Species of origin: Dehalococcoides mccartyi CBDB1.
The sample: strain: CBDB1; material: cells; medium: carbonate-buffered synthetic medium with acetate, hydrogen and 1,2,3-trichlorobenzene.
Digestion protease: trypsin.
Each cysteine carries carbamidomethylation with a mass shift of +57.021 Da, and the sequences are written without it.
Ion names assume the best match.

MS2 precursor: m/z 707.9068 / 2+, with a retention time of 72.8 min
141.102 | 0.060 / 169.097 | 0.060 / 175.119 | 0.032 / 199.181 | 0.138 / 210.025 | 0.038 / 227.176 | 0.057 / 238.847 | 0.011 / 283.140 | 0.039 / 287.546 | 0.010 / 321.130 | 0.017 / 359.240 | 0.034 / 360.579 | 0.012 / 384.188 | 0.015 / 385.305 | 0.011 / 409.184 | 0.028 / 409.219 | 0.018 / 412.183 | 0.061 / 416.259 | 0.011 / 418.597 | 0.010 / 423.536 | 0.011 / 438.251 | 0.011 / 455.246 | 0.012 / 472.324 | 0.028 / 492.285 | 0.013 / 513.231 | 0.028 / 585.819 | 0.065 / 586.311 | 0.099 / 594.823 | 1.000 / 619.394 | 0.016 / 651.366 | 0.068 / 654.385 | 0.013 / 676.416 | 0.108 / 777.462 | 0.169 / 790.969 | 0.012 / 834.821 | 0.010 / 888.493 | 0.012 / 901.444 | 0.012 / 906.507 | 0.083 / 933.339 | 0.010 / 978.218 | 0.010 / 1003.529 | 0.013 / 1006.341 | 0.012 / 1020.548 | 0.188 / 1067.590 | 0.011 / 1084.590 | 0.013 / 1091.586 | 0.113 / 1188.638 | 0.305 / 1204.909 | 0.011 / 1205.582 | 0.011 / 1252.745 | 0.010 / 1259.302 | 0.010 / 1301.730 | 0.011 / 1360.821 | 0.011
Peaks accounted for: 175.119: y1; 359.240: y3; 472.324: y4; 619.394: y5; 676.416: y6; 777.462: y7; 906.507: y8; 1020.548: y9; 1091.586: y10; 1188.638: y11; 594.823: y11++; 1301.730: y12; 651.366: y12++; 227.176: b2; 888.493: y8-H2O; 1003.529: y9-NH3; 585.819: y11-H2O++; 586.311: y11-NH3++; 492.285: b5-NH3; 199.181: a2; 141.102: internal PA-CO; 169.097: internal PA; 283.140: internal PAN; 412.183: internal PANE; 513.231: internal PANET
Peptide: ILPANETGFIAIR
Reliability: 99%
Other candidates: nothing close
Formula: C65H107N17O18
Mass error: +0.7 ppm
Matched intensity: 88%
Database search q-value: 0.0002
Residues whose order the peaks leave open: A11-I12